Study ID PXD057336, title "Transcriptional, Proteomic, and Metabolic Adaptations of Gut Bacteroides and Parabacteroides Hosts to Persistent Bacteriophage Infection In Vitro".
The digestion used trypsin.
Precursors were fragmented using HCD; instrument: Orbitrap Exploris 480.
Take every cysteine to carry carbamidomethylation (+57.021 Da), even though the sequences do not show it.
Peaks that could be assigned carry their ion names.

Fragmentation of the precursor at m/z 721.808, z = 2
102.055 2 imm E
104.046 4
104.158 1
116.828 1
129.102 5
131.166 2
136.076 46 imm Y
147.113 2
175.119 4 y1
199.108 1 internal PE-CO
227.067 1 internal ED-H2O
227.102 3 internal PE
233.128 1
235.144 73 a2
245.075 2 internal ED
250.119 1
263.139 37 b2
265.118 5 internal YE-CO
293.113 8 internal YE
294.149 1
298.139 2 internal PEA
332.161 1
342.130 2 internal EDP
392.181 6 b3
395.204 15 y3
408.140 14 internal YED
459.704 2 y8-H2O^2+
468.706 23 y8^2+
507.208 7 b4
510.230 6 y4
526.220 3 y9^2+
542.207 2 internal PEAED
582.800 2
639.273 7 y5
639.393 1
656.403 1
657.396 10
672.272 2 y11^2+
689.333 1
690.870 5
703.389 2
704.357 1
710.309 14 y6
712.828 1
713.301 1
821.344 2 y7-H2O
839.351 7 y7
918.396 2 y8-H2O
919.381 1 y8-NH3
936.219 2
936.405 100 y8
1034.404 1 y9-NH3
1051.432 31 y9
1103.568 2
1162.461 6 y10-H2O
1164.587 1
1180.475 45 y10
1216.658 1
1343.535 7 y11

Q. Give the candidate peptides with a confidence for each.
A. {"VYEDPEAEDGYR": 0.99}

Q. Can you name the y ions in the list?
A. y1, y3, y4, y5, y6, y7, y8, y9, y10 and y11.